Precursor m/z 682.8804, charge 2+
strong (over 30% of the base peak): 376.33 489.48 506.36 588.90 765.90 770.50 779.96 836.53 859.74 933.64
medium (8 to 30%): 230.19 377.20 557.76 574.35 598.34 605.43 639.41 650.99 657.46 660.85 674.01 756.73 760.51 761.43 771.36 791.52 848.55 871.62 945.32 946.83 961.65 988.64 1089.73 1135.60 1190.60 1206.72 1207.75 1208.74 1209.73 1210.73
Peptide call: (+229.16)-FEVWGLQTR (0.99)
Modified residues: a TMT 6/10/11-plex tag on the N-terminus
Chemical formula: C61[13C]4H98N15[15N]O16
Calculated mass: 1363.7451 Da
Mass error: +0.8 ppm
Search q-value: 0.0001
Measured neutral mass: 1363.746 Da
Residues whose order the peaks leave open: none
Explained peaks:
m/z 506.36: b2+
m/z 574.35: y5+
m/z 605.43: b3+
m/z 674.01: p-H2O++
m/z 760.51: y6+
m/z 761.43: y6+ iso1
m/z 791.52: b4+
m/z 848.55: b5+
m/z 859.74: y7+
m/z 961.65: b6+
m/z 988.64: y8+
m/z 1089.73: b7+
m/z 1190.60: b8+

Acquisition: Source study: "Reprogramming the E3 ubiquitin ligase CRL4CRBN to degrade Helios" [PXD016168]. The sample was sourced from Homo sapiens. Experimental condition: run type: fraction series; strain: Jurkat; material: cells; health: T-cell acute lymphoblastic leukemia cell line; time: 4 hours; tmt channels: vehicle (DMSO) x3, ALV1 1 µM, ALV2 1 µM; fraction: 12. enzyme=trypsin. Fragmentation: CID; instrument: Orbitrap Fusion Lumos. MS2 resolution: low (0.5 m/z tolerance).